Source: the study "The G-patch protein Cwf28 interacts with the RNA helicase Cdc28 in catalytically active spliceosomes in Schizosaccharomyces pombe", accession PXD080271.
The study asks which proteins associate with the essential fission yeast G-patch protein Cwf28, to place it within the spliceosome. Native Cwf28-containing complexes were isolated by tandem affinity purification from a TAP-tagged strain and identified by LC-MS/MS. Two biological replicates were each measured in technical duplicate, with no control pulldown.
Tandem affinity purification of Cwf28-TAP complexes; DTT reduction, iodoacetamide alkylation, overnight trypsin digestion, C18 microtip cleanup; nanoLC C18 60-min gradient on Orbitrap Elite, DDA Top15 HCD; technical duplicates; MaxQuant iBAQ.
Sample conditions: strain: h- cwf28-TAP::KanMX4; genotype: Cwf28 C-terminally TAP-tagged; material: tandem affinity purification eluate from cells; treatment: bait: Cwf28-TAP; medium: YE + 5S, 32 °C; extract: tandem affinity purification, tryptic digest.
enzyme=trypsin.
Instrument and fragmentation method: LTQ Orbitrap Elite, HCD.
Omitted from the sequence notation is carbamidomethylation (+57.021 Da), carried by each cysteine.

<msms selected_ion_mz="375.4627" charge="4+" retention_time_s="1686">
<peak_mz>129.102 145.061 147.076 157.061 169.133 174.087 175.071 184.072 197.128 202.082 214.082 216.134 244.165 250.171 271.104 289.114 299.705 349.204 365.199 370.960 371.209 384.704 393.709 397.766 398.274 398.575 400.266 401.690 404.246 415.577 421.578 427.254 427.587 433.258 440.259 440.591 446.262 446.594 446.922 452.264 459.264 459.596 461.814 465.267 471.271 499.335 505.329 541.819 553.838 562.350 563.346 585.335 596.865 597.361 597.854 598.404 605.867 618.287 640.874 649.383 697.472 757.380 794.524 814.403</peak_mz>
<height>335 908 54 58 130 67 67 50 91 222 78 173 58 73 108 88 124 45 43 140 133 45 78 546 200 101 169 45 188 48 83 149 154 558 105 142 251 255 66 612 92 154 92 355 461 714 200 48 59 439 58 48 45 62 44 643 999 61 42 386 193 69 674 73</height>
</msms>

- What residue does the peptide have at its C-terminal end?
  K = lysine.

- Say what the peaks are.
  244.165 → y2
400.266 → y3
499.335 → y4
250.171 → y4(2+)
598.404 → y5
299.705 → y5(2+)
697.472 → y6
794.524 → y7
397.766 → y7(2+)
461.814 → y8(2+)
505.329 → y9(2+)
562.350 → y10(2+)
605.867 → y11(2+)
404.246 → y11(3+)
649.383 → y12(2+)
433.258 → y12(3+)
452.264 → y13(3+)
471.271 → y14(3+)
145.061 → b2
202.082 → b3
289.114 → b4
401.690 → b9(2+)
129.102 → y1-H2O
553.838 → y10-NH3(2+)
596.865 → y11-H2O(2+)
640.874 → y12-NH3(2+)
184.072 → b3-H2O
271.104 → b4-H2O
174.087 → a3
370.960 → parent-H2O(4+)
371.209 → parent-NH3(4+)
147.076 → int SS-CO
157.061 → int SS-H2O
169.133 → int PV-CO
175.071 → int SS
197.128 → int PV
216.134 → int SK
597.361 → y11-H2O(2+) M+1

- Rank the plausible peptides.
  SGGSSNSKPVVVRPK
Confidence: 99%

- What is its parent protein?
  Peptidylprolyl isomerase cyp7 (cyp7, O42941), residues 312 to 326.

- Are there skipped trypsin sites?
  Missed sites: 0.